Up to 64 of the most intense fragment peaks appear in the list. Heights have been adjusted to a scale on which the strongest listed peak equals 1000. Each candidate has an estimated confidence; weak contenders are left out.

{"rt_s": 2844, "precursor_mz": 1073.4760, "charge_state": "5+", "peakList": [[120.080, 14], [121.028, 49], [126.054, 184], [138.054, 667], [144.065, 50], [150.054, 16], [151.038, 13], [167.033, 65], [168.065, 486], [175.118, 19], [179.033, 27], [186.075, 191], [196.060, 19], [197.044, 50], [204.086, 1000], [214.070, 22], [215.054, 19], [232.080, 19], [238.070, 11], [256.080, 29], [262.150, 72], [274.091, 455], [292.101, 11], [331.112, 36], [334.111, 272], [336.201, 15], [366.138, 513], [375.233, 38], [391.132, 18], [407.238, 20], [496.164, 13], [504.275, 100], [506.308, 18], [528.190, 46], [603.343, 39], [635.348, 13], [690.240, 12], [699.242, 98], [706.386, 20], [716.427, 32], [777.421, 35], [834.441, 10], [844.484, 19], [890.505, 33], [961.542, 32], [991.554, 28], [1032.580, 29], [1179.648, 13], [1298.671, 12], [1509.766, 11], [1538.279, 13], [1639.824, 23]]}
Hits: no reliable match

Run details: Sample source (organism): Equus caballus. Recorded for this sample: material: pregnant mare serum gonadotropin product; product: company A. Proteins were subjected to digestion with trypsin. Instrument of acquisition: Q Exactive.